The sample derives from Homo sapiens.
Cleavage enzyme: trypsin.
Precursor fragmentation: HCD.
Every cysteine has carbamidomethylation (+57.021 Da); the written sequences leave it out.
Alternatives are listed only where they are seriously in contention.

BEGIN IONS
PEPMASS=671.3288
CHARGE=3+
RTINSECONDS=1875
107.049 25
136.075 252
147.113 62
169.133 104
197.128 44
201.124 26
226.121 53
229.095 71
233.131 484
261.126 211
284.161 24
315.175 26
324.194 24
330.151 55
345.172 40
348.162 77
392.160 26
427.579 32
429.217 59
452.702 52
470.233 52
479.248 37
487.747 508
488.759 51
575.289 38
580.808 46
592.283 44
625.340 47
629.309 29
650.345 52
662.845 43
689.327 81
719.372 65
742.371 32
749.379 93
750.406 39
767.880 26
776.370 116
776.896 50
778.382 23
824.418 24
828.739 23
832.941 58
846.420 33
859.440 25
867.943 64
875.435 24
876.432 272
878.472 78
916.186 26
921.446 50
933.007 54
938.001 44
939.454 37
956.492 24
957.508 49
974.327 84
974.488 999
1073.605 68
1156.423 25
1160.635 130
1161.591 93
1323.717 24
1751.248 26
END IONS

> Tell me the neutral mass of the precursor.
It is 2010.965 Da, since (m/z − 1.00728) × 3 gives that value.

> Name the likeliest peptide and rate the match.
M[Oxidation]LSLNNYSVPQSTREEK
Confidence in the match: 99%

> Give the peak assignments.
147.11 (y1); 749.38 (y6); 974.49 (y8); 487.75 (y8(2+)); 580.81 (y10(2+)); 776.37 (y13(2+)); 876.43 (y15(2+)); 261.13 (b2); 348.16 (b3); 575.29 (b5); 689.33 (b6); 859.44 (y7-18); 956.49 (y8-18); 824.42 (y14-17(2+)); 197.13 (b2-64); 284.16 (b3-64); 330.15 (b3-18); 233.13 (a2); 201.12 (internal LS); 226.12 (internal PQ); 229.10 (internal NN); 392.16 (internal NNY); 136.08 (imm Y)

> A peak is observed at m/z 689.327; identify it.
Peak at m/z 689.327, assigned b6: the first 6 residues (MLSLNN), charge 1+.